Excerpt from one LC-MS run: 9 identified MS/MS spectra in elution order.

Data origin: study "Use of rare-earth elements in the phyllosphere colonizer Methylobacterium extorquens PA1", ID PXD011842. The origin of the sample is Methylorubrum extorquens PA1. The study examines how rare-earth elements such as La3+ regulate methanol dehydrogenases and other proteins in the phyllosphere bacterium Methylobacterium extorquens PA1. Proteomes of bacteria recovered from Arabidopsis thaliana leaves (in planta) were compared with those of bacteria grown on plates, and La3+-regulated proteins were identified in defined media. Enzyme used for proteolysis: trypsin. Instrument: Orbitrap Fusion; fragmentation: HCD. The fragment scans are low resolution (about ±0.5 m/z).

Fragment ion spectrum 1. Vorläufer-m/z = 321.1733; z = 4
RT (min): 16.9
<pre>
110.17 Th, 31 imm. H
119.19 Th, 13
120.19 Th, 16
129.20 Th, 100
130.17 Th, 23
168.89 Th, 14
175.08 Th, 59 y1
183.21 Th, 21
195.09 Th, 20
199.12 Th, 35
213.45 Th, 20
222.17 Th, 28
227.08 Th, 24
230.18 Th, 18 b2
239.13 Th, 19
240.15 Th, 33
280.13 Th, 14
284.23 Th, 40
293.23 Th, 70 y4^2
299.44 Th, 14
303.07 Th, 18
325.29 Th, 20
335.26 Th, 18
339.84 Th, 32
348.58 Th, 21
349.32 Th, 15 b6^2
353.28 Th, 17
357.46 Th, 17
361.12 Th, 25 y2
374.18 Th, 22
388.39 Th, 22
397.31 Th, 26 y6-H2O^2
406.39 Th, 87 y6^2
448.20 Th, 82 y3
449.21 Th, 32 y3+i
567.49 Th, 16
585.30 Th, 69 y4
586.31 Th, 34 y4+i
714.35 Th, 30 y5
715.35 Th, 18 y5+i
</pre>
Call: TQKLPEHSWR
Posterior probability: 99%
Modifications: none; Elemental formula: C57H88N18O16; Precursor mass error: +1.2 ppm; Intensity explained: 48%; Precursor neutral mass: 1280.664 Da

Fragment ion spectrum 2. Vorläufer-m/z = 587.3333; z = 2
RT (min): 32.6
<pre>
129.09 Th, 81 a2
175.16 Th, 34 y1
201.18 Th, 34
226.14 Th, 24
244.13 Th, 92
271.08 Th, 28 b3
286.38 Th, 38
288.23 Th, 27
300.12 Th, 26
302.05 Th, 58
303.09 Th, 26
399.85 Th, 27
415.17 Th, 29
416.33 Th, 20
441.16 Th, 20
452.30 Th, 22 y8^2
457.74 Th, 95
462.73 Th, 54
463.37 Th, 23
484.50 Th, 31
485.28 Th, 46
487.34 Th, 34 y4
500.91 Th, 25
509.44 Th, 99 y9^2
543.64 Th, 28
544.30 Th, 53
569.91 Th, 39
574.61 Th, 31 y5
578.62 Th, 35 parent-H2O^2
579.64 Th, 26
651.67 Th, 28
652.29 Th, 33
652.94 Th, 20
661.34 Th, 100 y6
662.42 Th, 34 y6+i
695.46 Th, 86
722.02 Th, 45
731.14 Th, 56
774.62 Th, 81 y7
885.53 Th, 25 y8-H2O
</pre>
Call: GVNELSSALKR
Posterior probability: 99%
Modifications: none; Elemental formula: C49H88N16O17; Precursor mass error: +0.6 ppm; Intensity explained: 35%; Precursor neutral mass: 1172.652 Da

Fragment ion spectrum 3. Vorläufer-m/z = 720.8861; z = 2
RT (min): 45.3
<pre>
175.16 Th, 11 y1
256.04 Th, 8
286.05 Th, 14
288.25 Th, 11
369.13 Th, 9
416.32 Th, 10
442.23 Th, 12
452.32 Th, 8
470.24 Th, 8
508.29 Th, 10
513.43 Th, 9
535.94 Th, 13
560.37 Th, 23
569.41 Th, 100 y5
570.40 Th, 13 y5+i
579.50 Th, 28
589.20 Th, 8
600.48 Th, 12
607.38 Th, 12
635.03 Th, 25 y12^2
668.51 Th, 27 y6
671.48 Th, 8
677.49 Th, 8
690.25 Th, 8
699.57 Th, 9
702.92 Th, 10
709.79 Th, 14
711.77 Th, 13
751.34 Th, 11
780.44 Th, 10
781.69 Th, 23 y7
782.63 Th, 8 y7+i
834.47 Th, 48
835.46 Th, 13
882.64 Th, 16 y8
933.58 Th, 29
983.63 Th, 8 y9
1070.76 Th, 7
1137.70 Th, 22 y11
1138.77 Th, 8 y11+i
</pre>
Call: ATMPGTTIVSIGHR
Posterior probability: 99%
Modifications: none; Elemental formula: C61H105N19O19S; Precursor mass error: +1.5 ppm; Intensity explained: 40%; Precursor neutral mass: 1439.758 Da

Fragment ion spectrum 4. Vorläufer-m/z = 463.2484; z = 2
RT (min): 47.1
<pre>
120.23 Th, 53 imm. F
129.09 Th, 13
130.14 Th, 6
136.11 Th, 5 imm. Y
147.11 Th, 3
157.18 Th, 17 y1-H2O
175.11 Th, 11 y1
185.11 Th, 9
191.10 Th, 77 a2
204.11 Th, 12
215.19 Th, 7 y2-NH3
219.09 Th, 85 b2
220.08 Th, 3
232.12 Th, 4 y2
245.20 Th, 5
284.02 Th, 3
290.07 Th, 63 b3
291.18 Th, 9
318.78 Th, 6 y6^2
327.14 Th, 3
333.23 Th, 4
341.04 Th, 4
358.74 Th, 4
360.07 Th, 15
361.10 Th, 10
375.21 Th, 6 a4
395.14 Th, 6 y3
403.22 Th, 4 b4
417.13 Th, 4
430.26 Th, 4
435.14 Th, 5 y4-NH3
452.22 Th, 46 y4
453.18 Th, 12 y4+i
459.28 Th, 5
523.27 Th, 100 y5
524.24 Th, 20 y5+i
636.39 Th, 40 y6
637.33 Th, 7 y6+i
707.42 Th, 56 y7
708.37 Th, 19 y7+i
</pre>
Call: AFAIAGYGR
Posterior probability: 99%
Modifications: none; Elemental formula: C43H64N12O11; Precursor mass error: +0.5 ppm; Intensity explained: 85%; Taxon: Methylorubrum extorquens; Precursor neutral mass: 924.482 Da

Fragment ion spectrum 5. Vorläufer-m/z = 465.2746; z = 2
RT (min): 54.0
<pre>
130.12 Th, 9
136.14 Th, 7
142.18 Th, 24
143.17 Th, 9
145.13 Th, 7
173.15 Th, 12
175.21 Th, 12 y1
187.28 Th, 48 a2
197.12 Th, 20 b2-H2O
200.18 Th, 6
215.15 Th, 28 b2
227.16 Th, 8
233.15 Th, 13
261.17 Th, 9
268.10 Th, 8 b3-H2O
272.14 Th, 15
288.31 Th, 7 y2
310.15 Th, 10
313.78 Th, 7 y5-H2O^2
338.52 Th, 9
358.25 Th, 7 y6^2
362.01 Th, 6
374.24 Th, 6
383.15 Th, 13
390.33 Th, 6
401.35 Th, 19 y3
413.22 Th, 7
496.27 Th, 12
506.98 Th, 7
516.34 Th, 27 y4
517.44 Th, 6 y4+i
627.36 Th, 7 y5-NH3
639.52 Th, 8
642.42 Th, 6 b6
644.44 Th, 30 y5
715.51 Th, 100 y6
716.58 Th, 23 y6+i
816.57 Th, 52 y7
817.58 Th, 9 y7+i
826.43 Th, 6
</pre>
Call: ITAQDLLR
Posterior probability: 99%
Modifications: none; Elemental formula: C40H72N12O13; Precursor mass error: +0.5 ppm; Intensity explained: 66%; Taxon: Methylorubrum extorquens; Precursor neutral mass: 928.535 Da

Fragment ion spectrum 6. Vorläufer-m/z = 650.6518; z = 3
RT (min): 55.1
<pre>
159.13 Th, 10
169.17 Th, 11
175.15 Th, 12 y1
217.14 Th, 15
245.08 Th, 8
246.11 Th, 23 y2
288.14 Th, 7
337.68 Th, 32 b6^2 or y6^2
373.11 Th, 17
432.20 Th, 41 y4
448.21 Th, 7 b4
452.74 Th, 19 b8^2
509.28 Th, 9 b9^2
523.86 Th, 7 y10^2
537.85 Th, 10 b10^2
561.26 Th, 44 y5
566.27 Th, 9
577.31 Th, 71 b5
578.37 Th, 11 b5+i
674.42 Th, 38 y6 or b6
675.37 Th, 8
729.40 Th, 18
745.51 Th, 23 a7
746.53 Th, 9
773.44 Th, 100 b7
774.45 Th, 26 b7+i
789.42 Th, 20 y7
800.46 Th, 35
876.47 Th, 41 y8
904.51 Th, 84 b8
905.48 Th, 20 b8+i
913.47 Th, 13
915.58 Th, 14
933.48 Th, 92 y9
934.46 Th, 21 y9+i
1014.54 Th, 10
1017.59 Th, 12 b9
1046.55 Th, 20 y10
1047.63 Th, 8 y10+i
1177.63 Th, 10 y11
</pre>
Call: RAGYEPVMLGSDLEGEAR
Posterior probability: 99%
Modifications: none; Elemental formula: C82H132N24O29S; Precursor mass error: +1.2 ppm; Intensity explained: 81%; Precursor neutral mass: 1948.934 Da

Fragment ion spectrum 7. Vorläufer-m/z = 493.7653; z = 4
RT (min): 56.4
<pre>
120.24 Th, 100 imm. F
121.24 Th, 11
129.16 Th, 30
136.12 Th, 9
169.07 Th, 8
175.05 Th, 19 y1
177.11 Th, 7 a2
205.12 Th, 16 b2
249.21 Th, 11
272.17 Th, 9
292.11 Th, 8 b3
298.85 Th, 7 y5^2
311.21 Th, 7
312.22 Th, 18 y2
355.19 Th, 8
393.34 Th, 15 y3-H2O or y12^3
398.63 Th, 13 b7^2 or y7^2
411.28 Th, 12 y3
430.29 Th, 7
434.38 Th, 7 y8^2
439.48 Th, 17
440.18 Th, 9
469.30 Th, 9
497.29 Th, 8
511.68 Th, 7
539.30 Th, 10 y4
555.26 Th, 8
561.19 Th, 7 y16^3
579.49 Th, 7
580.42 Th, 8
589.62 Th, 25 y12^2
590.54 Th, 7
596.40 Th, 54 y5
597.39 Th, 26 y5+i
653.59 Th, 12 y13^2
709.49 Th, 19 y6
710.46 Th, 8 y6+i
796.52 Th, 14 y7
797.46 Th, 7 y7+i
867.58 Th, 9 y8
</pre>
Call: FGSFDLKPAAAASLGQVHR
Posterior probability: 99%
Modifications: none; Elemental formula: C89H138N26O25; Precursor mass error: -0.3 ppm; Intensity explained: 70%; Precursor neutral mass: 1971.032 Da

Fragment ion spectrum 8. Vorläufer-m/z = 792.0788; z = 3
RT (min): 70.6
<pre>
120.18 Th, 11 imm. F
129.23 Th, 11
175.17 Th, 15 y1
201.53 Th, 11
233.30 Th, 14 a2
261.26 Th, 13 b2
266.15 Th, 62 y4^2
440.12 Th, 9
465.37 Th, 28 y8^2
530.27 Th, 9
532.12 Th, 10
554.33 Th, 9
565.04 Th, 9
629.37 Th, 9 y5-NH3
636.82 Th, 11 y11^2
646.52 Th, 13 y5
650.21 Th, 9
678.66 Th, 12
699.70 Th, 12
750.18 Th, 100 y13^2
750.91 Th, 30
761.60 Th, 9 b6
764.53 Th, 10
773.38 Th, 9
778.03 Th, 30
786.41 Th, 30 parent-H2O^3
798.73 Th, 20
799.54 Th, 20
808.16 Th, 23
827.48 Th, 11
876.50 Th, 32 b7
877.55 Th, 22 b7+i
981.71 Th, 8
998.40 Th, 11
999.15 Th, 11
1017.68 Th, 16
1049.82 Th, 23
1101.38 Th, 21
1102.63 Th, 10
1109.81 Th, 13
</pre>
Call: LFTGWRDPELTELGIDEARR
Posterior probability: 99%
Modifications: none; Elemental formula: C105H164N30O33; Precursor mass error: +2.9 ppm; Intensity explained: 50%; Taxon: Methylorubrum extorquens; Precursor neutral mass: 2373.215 Da

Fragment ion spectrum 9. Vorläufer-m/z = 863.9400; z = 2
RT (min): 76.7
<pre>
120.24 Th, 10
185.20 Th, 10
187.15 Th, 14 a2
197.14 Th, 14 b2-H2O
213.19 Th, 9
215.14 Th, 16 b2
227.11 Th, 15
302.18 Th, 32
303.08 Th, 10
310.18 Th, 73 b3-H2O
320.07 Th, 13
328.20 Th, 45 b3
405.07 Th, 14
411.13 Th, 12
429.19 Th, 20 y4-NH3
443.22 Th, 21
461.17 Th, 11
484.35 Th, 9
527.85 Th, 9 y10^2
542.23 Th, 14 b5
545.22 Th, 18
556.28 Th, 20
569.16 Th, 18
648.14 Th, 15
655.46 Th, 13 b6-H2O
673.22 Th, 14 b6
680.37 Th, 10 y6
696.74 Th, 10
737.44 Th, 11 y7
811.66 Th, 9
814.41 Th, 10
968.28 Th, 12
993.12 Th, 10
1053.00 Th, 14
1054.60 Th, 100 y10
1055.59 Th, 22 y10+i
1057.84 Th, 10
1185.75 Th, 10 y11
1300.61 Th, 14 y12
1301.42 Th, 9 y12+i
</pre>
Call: LTLVDMPGYGYAAVEK
Posterior probability: 90%
Modifications: none; Elemental formula: C79H123N17O24S; Precursor mass error: +0.4 ppm; Intensity explained: 57%; Taxon: Methylorubrum extorquens; Precursor neutral mass: 1725.865 Da